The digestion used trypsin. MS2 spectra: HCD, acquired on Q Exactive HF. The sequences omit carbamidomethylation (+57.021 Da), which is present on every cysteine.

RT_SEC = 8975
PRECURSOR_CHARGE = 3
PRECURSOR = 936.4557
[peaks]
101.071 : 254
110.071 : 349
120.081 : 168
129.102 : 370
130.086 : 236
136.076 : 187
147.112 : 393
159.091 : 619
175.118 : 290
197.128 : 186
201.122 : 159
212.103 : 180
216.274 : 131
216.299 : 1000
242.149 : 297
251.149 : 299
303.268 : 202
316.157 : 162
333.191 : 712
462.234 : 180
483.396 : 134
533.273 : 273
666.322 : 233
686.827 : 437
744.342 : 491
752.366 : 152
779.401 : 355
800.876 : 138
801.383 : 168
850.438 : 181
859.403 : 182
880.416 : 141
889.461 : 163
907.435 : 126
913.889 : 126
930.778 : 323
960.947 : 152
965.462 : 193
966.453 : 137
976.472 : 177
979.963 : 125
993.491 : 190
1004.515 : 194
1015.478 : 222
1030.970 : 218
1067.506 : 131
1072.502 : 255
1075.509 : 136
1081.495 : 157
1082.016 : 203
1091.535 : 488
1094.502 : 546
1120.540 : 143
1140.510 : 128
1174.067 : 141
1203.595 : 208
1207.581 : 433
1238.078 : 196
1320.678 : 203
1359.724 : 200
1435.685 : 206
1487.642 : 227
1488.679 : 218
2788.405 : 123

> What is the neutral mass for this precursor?
A neutral mass of 2806.345 Da follows from (m/z − 1.00728) × 3.

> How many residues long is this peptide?
26 amino acid residues.

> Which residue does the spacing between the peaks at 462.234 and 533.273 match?
Gap of 71.039 observed, consistent with residue mass 71.037 for alanine (A).

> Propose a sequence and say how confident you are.
VDTVNHLADELIN(+0.98)SGHSDAATIAEWK - secure, 98%

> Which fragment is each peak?
110.07 imm H, 129.10 y1-H2O, 130.09 y1-NH3, 147.11 y1, 159.09 imm W, 201.12 int(TV), 251.15 int(HL), 333.19 y2, 462.23 y3, 533.27 y4, 666.32 b6, 686.83 y13++, 744.34 y14++, 779.40 b7, 800.88 y15++, 801.38 y15++ isotope, 850.44 b8, 889.46 y8, 930.78 prec-NH3+++, 965.46 b9, 1004.52 y9, 1030.97 b20++, 1072.50 b21-H2O++, 1081.50 b21++, 1091.54 y10, 1094.50 b10, 1207.58 b11, 1238.08 b24++, 1320.68 b12, 1435.69 b13

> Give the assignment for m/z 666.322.
At m/z 666.322 the ion is b6, which denotes the first 6 residues (VDTVNH), charge 1+.

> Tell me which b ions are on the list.
b6, b7, b8, b9, b10, b11, b12, b13, b20, b21 and b24.

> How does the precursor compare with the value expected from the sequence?
The computed m/z is 936.4543; the error is therefore +1.5 ppm.

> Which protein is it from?
Spectrin beta chain, non-erythrocytic 1 (SPTBN1, Q01082), residues 1755 to 1780.